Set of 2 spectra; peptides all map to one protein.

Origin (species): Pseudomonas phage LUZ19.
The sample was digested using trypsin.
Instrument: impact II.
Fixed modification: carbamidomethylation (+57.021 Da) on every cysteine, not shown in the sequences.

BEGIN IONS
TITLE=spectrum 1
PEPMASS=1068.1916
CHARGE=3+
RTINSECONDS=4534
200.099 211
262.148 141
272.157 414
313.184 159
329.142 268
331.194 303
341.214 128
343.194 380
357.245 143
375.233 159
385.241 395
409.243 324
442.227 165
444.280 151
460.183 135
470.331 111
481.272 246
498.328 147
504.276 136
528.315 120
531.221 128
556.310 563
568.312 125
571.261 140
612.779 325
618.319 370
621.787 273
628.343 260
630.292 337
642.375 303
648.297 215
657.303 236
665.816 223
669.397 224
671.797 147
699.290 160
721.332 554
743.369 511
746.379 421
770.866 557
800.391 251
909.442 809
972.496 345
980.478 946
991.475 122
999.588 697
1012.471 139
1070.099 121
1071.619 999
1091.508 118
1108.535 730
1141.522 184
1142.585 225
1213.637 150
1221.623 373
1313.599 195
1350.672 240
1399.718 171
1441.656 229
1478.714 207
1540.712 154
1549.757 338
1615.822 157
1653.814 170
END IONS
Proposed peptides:
  VYTHEIGPDETAQVIAQELQAYQNELSR, confident
Identified fragments:
980.478,y8
909.442,y7
1108.535,y9
770.866,b14 2+
721.332,b13 2+
743.369,b6
746.379,y6
1221.623,y10
618.319,y5
972.496,y17-NH3 2+
1549.757,y13
630.292,b5
612.779,b11-H2O 2+
621.787,b11 2+
329.142,int AQE
800.391,b7
1350.672,y11
657.303,b12 2+
1441.656,b13
648.297,b12-H2O 2+
1478.714,y12
1313.599,b12
1141.522,b10
1653.814,b15
442.227,int IAQE
313.184,int IAQ
375.233,y3
1540.712,b14
262.148,y2
571.261,b10 2+
1012.471,b9
504.276,y4
531.221,int YTHE
991.475,b18 2+
1091.508,y9-NH3

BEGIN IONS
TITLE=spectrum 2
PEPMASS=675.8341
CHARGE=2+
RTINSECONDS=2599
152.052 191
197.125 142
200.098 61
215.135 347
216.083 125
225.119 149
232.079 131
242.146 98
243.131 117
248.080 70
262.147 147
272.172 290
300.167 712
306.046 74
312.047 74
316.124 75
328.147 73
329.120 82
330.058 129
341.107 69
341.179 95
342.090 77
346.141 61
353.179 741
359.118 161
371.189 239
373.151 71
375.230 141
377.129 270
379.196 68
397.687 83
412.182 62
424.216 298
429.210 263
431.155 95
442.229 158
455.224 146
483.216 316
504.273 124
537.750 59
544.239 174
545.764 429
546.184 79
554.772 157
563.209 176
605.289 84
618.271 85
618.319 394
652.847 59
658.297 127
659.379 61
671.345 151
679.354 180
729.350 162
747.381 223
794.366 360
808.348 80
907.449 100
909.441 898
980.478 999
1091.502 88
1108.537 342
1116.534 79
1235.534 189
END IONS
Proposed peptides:
  ELQAYQNELSR, confident
Identified fragments:
980.478,y8
909.441,y7
353.179,b3-H2O
545.764,y9-H2O 2+
618.319,y5
215.135,a2
1108.537,y9
424.216,b4-H2O
371.189,b3
729.350,y6-NH3
442.229,b4
554.772,y9 2+
225.119,b2-H2O
262.147,y2
455.224,y7 2+
375.230,y3
504.273,y4
243.131,b2
1091.502,y9-NH3
605.289,b5

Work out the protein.
Tail tubular protein A (gp33, A9J7B9).

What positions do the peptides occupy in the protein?
VYTHEIGPDETAQVIAQELQAYQNELSR (132-159), ELQAYQNELSR (149-159).

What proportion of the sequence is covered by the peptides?
The sequence coverage is 28 of 184 residues, equal to 15%.